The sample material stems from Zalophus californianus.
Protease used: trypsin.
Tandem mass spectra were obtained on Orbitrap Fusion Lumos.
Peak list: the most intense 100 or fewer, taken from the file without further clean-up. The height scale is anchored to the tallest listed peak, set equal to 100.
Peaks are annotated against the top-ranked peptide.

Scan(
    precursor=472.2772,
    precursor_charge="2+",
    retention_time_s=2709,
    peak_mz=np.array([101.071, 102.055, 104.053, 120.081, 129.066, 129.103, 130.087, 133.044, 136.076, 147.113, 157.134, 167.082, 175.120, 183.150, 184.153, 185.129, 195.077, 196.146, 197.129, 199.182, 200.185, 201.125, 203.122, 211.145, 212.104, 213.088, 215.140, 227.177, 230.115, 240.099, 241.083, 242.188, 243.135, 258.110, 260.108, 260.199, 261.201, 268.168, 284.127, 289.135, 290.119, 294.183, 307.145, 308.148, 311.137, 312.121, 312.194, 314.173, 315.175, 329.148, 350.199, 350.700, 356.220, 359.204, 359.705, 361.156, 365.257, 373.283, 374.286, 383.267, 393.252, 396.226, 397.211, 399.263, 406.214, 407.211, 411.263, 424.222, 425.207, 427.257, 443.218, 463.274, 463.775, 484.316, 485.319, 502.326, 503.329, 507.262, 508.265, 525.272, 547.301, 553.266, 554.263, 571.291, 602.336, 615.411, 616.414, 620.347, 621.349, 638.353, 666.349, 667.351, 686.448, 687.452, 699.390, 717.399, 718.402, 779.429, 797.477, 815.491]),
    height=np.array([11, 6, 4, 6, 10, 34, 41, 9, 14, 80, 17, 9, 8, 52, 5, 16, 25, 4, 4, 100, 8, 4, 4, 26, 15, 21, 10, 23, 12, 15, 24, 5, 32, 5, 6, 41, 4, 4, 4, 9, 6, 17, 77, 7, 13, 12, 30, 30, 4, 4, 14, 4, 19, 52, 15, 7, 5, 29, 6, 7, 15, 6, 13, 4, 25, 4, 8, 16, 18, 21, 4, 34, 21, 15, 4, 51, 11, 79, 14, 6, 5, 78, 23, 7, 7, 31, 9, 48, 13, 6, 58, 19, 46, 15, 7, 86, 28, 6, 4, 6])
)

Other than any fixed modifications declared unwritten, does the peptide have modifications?
No, none to report.

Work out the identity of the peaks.
y1 +K: 147.113
y2 +I: 260.199
y3 +L: 373.283
y4 +E: 502.326
y5 +L: 615.411
y6 +A: 686.448
y7 +E: 815.491
b2 +QE: 258.110
b3 +A: 329.148
y1-H2O: 129.103
y1-NH3: 130.087
y2-H2O: 242.188
y4-H2O: 484.316
y7-H2O: 797.477
b2-H2O: 240.099
b2-NH3: 241.083
b3-H2O: 311.137
b3-NH3: 312.121
b4-H2O: 424.222
b4-NH3: 425.207
b5-H2O: 553.266
b6-H2O: 666.349
b7-H2O: 779.429
a1: 101.071
a2: 230.115
prec-H2O++: 463.274
EAL internal: 314.173
LEL internal: 356.220
ALEL internal: 427.257
EALE internal: 443.218
imm E: 102.055
y2 isotope: 261.201
EAL internal isotope: 315.175
y3 isotope: 374.286
prec-H2O++ isotope: 463.775
y4-H2O isotope: 485.319
y4 isotope: 503.329
y5 isotope: 616.414
b6-H2O isotope: 667.351
y6 isotope: 687.452

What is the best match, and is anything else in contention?
QEALELIK, confident, 99%

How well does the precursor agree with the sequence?
The deviation from the calculated m/z of 472.2766 is +1.3 ppm.

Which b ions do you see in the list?
b2 and b3.